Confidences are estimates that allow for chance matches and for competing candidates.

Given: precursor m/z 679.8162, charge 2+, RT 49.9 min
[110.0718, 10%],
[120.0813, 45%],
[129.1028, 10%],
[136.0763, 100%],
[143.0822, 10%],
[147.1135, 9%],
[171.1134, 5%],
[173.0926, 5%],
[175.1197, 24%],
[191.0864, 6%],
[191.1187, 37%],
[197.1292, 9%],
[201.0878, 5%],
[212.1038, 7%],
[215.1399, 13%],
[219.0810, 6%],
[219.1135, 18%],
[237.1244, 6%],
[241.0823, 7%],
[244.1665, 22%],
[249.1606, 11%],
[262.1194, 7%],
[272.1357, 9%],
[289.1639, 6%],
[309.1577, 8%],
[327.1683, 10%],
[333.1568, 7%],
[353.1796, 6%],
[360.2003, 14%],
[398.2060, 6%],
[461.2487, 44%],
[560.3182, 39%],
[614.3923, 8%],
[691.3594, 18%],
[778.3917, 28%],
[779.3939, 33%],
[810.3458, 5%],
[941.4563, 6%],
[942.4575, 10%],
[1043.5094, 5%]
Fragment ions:
Y immonium	136.0763
y1	175.1197
a2	249.1606
y3-NH3	272.1357
y3	289.1639
y7	691.3594
Potential peptides:
1. IYEMMAM[Oxidation]ALGGR | 0.80

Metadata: Proteins were cut into peptides with trypsin. MS2 fragmentation method: HCD.